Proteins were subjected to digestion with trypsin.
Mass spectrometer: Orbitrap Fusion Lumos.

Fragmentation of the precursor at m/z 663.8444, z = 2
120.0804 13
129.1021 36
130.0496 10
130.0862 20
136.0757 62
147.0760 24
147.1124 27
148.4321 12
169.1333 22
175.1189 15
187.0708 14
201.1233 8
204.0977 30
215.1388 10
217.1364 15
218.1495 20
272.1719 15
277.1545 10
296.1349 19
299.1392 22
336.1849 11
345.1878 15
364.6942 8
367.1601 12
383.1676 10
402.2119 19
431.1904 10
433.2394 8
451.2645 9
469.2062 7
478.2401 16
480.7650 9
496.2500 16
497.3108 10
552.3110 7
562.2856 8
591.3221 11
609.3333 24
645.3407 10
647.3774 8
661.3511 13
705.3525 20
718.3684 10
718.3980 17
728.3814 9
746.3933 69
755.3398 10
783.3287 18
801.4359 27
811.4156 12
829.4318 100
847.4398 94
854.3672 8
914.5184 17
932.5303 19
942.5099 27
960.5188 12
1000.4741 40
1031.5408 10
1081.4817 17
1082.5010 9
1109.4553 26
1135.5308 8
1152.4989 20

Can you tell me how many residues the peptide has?
12 residues in total.

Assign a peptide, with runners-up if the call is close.
TGHSLLHTLYGQ
ID confidence: 0.99

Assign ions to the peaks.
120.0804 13 n/a
129.1021 36 n/a
130.0496 10 y1-NH3+
130.0862 20 n/a
136.0757 62 Imm-Y
147.0760 24 y1+
147.1124 27 n/a
148.4321 12 n/a
169.1333 22 n/a
175.1189 15 n/a
187.0708 14 y2-NH3+
201.1233 8 int(SL)
204.0977 30 y2+
215.1388 10 int(TL)
217.1364 15 n/a
218.1495 20 n/a
272.1719 15 n/a
277.1545 10 int(LY)
296.1349 19 b3+
299.1392 22 n/a
336.1849 11 n/a
345.1878 15 n/a
364.6942 8 b7-H2O++
367.1601 12 y3+
383.1676 10 b4+
402.2119 19 n/a
431.1904 10 n/a
433.2394 8 n/a
451.2645 9 int(HSLL)
469.2062 7 n/a
478.2401 16 b5-H2O+
480.7650 9 b9++
496.2500 16 b5+
497.3108 10 n/a
552.3110 7 n/a
562.2856 8 n/a
591.3221 11 b6-H2O+
609.3333 24 b6+
645.3407 10 n/a
647.3774 8 n/a
661.3511 13 n/a
705.3525 20 n/a
718.3684 10 n/a
718.3980 17 a7+
728.3814 9 b7-H2O+
746.3933 69 b7+
755.3398 10 n/a
783.3287 18 n/a
801.4359 27 n/a
811.4156 12 n/a
829.4318 100 b8-H2O+
847.4398 94 b8+
854.3672 8 n/a
914.5184 17 n/a
932.5303 19 a9+
942.5099 27 b9-H2O+
960.5188 12 b9+
1000.4741 40 n/a
1031.5408 10 y9+
1081.4817 17 n/a
1082.5010 9 n/a
1109.4553 26 n/a
1135.5308 8 n/a
1152.4989 20 n/a

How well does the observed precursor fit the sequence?
The theoretical value, m/z 663.8437, yields a relative error of +1.1 ppm.